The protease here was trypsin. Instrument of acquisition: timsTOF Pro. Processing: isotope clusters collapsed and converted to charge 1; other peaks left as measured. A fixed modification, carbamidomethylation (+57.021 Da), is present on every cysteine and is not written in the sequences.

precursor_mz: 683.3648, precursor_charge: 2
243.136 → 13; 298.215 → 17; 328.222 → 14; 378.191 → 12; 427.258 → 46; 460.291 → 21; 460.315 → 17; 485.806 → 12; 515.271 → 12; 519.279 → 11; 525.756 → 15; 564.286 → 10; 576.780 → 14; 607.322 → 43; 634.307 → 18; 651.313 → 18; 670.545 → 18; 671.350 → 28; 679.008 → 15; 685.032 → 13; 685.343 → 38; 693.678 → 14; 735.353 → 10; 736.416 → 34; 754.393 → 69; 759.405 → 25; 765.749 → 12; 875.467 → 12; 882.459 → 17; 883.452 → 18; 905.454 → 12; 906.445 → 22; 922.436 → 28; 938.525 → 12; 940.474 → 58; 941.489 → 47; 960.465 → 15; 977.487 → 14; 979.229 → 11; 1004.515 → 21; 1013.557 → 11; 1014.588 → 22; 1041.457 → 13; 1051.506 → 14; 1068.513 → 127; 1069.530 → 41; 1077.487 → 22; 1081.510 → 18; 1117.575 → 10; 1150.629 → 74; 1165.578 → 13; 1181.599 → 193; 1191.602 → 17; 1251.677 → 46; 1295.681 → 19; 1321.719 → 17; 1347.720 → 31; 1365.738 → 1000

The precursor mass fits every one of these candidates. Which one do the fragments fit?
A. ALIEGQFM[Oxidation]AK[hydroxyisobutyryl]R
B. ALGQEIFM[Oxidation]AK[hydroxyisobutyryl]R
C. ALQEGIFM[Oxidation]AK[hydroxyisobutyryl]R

A, that is, ALIEGQFM[Oxidation]AK[hydroxyisobutyryl]R. Matched b and y ions stand at 12 for A, 8 for B and 8 for C.

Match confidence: fairly confident
Fragment assignments: 298.215: b3+; 427.258: b4+; 460.291: y3+; 525.756: y8-H2O++; 607.322: y4+; 754.393: y5+; 759.405: b7+; 882.459: y6+; 906.445: b8+; 922.436: y7-NH3+; 960.465: b9-NH3+; 977.487: b9+; 1004.515: y8-CH4SO+; 1051.506: y8-NH3+; 1068.513: y8+; 1181.599: y9+; 1191.602: b10+